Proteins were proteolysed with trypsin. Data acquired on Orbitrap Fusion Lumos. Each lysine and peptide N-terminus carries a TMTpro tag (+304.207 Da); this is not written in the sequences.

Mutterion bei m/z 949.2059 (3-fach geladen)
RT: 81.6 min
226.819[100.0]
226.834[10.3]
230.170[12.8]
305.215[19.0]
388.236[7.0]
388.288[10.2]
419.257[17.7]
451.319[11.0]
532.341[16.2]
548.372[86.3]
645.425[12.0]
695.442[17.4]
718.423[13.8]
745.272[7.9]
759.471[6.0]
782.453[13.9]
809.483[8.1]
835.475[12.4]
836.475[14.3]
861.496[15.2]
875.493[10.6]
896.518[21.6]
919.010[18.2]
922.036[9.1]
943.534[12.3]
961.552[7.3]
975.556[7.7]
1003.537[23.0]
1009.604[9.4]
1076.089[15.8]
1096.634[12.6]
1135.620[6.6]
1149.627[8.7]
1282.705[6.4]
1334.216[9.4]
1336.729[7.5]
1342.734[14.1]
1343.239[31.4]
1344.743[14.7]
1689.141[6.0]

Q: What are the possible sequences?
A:
1. NLLNEDKQWSLSNFPK 99%

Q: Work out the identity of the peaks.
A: {"y2": 548.372, "b6": 1003.537, "y5": 896.518, "tag ion": 305.215, "b10^2": 919.010, "b1": 419.257, "y3": 695.442, "b2": 532.341, "b13^2": 1076.089, "b8^2": 782.453, "b7^2": 718.423, "y7": 1096.634, "precursor-17^3": 943.534, "b3": 645.425, "y1": 451.319, "b9^2": 875.493, "y6": 1009.604, "y10^2": 922.036, "b14^2": 1149.627, "y4": 809.483, "b11^2": 975.556, "y8": 1282.705, "b4": 759.471}

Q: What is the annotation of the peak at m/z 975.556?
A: It is b11^2 at m/z 975.556: the first 11 residues (NLLNEDKQWSL), charge 2+.

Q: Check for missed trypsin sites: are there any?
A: 1, after K7.

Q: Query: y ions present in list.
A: y1, y2, y3, y4, y5, y6, y7, y8 and y10.

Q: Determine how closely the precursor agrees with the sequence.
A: Theoretical m/z 949.2058; mass error +0.1 ppm.